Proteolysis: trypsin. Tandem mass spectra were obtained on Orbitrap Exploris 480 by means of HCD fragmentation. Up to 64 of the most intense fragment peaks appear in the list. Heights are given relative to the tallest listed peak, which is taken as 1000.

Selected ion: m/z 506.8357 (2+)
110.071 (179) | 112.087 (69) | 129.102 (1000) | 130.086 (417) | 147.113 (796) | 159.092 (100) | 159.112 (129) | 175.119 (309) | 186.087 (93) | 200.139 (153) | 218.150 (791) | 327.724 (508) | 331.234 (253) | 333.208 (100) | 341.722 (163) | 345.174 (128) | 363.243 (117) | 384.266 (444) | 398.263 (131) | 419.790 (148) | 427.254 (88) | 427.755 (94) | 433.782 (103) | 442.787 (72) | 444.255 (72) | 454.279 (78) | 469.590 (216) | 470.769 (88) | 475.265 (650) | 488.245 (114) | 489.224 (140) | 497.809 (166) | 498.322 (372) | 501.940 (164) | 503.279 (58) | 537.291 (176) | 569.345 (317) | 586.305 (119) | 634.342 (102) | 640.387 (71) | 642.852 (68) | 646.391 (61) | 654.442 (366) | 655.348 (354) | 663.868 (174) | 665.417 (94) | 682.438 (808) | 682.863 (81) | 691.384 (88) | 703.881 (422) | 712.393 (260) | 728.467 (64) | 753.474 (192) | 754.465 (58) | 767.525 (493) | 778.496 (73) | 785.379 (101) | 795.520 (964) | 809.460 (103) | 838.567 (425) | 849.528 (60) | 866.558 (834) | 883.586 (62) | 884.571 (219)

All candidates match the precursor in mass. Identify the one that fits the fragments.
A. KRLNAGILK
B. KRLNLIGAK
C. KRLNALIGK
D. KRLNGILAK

D, KRLNGILAK.

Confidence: firm
Peaks accounted for:
- 112.09: imm. R-NH3
- 129.10: y1-H2O
- 130.09: y1-NH3
- 147.11: y1
- 200.14: y2-H2O
- 218.15: y2
- 331.23: y3
- 333.21: b6-NH3++
- 341.72: b6++
- 398.26: b7++
- 433.78: b8++
- 442.79: y8++
- 498.32: precursor-NH3++
- 654.44: a6
- 682.44: b6
- 728.47: y7
- 767.53: a7
- 778.50: b7-NH3
- 795.52: b7
- 838.57: a8
- 849.53: b8-NH3
- 866.56: b8
- 884.57: y8